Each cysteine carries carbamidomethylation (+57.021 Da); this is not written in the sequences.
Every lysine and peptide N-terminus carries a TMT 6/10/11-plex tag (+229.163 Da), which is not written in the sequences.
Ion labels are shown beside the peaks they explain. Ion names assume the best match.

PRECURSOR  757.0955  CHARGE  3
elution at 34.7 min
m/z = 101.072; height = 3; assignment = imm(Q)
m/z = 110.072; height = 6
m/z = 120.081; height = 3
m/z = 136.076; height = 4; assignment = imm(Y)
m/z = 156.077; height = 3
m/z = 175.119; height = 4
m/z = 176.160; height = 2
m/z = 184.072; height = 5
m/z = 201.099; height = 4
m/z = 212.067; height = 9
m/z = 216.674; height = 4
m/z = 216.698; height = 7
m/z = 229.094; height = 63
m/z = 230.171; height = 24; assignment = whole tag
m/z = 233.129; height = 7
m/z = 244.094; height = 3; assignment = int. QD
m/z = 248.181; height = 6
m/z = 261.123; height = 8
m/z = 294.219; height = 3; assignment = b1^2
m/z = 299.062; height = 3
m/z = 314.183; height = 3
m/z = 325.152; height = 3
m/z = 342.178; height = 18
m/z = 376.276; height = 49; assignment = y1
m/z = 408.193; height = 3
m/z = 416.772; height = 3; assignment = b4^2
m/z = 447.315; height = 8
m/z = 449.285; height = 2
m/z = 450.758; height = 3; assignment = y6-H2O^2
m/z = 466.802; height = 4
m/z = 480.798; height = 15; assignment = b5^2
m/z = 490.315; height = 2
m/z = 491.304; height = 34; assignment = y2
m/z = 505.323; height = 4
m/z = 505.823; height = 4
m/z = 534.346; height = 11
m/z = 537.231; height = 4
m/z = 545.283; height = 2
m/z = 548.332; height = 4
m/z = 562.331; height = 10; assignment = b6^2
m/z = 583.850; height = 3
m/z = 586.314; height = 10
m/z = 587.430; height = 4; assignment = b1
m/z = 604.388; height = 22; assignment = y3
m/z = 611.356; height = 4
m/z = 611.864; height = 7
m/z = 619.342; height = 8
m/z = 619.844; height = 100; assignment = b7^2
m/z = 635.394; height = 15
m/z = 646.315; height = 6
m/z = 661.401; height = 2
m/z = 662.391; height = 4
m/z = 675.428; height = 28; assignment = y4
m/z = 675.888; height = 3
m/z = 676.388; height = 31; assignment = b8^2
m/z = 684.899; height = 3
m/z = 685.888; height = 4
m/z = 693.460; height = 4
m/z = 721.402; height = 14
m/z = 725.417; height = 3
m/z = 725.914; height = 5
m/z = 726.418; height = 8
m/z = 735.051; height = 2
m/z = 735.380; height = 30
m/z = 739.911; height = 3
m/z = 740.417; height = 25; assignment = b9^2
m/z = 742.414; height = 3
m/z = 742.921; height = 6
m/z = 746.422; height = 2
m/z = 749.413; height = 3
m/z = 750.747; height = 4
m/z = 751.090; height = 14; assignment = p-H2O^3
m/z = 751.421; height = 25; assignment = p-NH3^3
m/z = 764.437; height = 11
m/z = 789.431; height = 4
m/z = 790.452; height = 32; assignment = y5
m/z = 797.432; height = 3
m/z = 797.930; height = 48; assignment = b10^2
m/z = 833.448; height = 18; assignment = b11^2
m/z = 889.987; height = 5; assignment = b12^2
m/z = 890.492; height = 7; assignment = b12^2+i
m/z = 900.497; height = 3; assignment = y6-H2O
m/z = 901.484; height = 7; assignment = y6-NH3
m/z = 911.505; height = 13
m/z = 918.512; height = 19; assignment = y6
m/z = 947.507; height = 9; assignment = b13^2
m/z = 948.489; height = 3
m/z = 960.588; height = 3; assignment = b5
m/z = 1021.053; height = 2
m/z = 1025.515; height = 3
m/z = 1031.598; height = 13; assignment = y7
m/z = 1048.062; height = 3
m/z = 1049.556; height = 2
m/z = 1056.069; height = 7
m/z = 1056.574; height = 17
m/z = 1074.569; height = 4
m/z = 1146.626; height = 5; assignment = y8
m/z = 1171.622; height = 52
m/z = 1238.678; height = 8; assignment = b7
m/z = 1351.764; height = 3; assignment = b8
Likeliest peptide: KTGSQYDIQDAIDK
ID confidence: near certain
Molecular formula: C91[13C]12H168N21[15N]3O32
Monoisotopic mass: 2268.2570 Da
Precursor error: +3.4 ppm
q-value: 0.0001
From protein: Desmoplakin (Dsp, F1LMV6)
Position in protein: 2530-2543
Protein's organism: Rattus norvegicus

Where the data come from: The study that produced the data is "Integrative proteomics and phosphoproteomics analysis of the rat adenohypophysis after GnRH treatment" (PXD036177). Species sampled: Rattus norvegicus. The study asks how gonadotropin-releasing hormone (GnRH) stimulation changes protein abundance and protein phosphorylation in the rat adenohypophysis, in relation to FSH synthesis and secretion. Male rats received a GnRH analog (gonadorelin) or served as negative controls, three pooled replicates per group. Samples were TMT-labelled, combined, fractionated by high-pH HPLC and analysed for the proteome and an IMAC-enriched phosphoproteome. Recorded for this sample: material: adenohypophysis; multiplexed conditions: negative control and GnRH (gonadorelin) treated. The peptides result from digestion with trypsin. Spectra were recorded on Q Exactive HF using HCD fragmentation.